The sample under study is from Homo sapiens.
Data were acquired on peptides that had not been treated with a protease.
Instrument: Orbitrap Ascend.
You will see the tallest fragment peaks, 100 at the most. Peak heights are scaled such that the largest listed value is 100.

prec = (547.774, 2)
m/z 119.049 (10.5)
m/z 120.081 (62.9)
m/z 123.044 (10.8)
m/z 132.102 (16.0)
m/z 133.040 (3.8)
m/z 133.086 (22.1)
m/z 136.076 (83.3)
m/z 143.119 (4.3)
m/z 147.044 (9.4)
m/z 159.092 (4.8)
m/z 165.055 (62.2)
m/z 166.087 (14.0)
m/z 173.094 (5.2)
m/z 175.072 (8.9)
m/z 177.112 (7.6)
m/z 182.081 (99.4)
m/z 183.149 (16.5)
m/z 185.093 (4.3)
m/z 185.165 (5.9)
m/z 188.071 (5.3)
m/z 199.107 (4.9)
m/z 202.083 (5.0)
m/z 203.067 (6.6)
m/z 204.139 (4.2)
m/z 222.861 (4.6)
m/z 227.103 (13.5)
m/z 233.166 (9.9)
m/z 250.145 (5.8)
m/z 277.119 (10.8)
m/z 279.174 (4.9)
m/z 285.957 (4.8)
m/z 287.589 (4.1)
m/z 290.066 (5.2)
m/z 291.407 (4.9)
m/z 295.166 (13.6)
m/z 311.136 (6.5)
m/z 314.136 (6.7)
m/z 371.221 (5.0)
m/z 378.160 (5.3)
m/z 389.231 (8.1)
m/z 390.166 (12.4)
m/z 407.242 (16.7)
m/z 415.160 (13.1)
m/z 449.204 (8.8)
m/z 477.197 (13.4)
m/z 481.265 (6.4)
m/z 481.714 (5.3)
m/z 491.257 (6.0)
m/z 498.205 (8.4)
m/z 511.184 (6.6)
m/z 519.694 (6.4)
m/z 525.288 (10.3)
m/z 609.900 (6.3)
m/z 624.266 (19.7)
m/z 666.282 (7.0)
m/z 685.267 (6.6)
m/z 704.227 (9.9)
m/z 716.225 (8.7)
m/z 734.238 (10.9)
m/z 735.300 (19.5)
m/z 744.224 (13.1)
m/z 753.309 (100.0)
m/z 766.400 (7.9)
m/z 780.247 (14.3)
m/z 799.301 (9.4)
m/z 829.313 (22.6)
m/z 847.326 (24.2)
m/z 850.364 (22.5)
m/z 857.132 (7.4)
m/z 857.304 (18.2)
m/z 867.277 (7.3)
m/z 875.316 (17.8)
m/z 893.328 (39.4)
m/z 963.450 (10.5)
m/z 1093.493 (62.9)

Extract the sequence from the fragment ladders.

The precursor is at m/z 547.774, its charge is 2+, and its neutral mass is 1093.533 Da.

Reading from the N-terminal end, the b series starts at a proton (1.007):
b2 185.093: +184.086 = a gap that could be P + S
b3 314.136: +129.043 = E
b4 477.197: +163.061 = Y
b5 624.266: +147.069 = F
b6 753.309: +129.043 = E
b7 850.364: +97.055 = P
b8 963.450: +113.086 = L/I
Mass difference, last b ion to MH+ minus H2O: 113.08 = L/I

That gives [184.086 Da]EYFEPLL; these steps do not settle the rest. Each L may be isoleucine.

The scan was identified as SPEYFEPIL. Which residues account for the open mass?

- SP: calculated 184.085, observed 184.086
Total: 1093.533 Da calculated, 1093.533 Da from the precursor.

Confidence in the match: firm
Peak labels: 132.102 = y1 | 185.093 = b2 | 314.136 = b3 | 477.197 = b4 | 624.266 = b5 | 753.309 = b6 | 850.364 = b7 | 963.450 = b8 | 735.300 = b6-H2O | 449.204 = a4 | 390.166 = PEY internal | 666.282 = PEYFE internal | 120.081 = F immonium | 136.076 = Y immonium